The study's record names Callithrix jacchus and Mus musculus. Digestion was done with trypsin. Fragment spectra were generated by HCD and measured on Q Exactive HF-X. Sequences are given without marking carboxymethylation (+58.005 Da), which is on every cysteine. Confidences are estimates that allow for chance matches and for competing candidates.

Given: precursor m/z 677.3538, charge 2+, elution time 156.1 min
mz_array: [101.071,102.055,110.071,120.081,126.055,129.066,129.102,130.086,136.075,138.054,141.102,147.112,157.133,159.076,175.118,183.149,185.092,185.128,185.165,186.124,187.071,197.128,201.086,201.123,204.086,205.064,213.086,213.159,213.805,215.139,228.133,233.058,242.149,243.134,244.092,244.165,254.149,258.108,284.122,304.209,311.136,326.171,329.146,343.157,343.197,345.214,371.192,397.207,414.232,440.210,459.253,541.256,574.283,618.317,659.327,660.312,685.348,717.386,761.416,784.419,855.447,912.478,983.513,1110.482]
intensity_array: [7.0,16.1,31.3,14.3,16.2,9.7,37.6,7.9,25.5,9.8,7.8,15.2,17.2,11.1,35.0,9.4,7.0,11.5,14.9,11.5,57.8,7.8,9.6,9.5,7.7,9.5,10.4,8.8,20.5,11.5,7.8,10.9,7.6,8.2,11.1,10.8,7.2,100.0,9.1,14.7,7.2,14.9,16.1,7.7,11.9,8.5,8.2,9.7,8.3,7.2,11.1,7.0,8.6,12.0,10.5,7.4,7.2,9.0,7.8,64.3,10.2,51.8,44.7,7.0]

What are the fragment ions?
y1 +K (147.112), y2 +P (244.165), y3 +T (345.214), y4 +N (459.253), y5 +D (574.283), y7 +PL (784.419), y8 +A (855.447), y9 +G (912.478), y10 +A (983.513), b2 +GE (187.071), b3 +A (258.108), b4 +L (371.192), y1-H2O (129.102), y1-NH3 (130.086), a2 (159.076), a4 (343.197), internal AG-CO (101.071), internal AG (129.066), internal AL-CO (157.133), internal AL (185.128), internal EA (201.086), internal LAG (242.149), internal PLD (326.171), internal LDN (343.157), internal APLD (397.207), internal PLDN (440.210), immonium E (102.055)

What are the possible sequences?
GEALAGAPLDNTPK
Certainty: high, 99%
Next best: none close

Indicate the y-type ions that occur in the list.
y1, y2, y3, y4, y5, y7, y8, y9 and y10.

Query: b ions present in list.
b2, b3 and b4.

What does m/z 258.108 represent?
Ion: b3. m/z: 258.108. Corresponds to the first 3 residues (GEA), charge 1+.

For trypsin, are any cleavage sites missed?
No missed cleavages.